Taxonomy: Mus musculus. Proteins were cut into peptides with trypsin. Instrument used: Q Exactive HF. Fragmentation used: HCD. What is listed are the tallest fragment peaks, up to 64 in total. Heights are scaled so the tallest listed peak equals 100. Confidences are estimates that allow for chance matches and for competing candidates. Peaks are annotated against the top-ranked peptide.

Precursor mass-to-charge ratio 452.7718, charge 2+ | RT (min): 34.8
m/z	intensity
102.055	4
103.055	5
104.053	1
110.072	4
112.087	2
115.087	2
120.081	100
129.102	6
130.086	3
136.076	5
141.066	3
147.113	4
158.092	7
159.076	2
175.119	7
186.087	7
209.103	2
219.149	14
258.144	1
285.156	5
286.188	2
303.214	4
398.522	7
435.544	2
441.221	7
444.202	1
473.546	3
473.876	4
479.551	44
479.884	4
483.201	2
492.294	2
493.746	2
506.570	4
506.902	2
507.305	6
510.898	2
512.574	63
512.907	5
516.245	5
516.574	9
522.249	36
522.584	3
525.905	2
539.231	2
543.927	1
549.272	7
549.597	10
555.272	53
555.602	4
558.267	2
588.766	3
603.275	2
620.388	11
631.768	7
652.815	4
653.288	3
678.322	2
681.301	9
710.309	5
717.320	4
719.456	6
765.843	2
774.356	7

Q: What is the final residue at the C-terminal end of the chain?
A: K = lysine.

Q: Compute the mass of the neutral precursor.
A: The calculation (m/z − 1.00728) × 2 returns 903.529 Da.

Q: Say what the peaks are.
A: 147.113 y(1), 303.214 y(2), 507.305 y(4), 620.388 y(5), 719.456 y(6), 186.087 b(2), 285.156 b(3), 129.102 y(1)-H2O, 130.086 y(1)-NH3, 286.188 y(2)-NH3, 158.092 a(2), 112.087 immonium R-NH3, 120.081 immonium F

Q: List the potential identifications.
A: NAVLGFRK [0.98]

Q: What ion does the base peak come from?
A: m/z 120.081 is immonium F: the immonium ion of phenylalanine.

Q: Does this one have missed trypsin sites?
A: Cleavage was missed after R7, for a total of 1.

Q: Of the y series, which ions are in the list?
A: y1, y2, y4, y5 and y6.